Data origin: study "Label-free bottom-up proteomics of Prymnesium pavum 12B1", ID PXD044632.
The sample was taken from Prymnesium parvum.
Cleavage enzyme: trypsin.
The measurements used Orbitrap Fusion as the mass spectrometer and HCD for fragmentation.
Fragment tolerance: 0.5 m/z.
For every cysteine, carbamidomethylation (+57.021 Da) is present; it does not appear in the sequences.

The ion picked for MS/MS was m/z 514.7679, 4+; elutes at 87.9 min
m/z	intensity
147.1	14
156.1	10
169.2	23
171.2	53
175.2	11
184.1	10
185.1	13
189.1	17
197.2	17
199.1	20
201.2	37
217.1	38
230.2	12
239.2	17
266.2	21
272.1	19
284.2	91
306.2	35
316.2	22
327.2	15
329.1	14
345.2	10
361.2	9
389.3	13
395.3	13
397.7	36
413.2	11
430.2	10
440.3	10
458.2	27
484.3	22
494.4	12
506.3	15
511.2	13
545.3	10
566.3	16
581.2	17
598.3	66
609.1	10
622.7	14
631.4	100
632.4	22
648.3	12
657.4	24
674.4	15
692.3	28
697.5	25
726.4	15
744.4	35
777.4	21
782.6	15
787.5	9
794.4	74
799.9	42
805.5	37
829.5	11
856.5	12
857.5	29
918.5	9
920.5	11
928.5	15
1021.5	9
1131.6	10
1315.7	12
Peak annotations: 147.1 y1 +K, 284.2 y2 +H, 413.2 y3 +E, 484.3 y4 +A, 598.3 y5 +N, 697.5 y6 +V, 794.4 y7 +P, 397.7 y7(2+), 726.4 y13(2+), 799.9 y14(2+) +F, 856.5 y15(2+) +I, 230.2 b3 +GAT, 345.2 b4 +D, 266.2 y2-18, 777.4 y7-17, 327.2 b4-18, 440.3 b5-18, 1131.6 b11-18, 566.3 b11-18(2+), 430.2 a5, 458.2 b5 or b9(2+)
Interpretation: GATDIFGRPFSLPVNAEHK (99%)
Calculated mass: 2055.0538 Da
Mass error: -5.5 ppm
From protein: Nitrate/nitrite transporter (AB1Y20_018069, A0AB34JQH5)
Position in protein: 30-48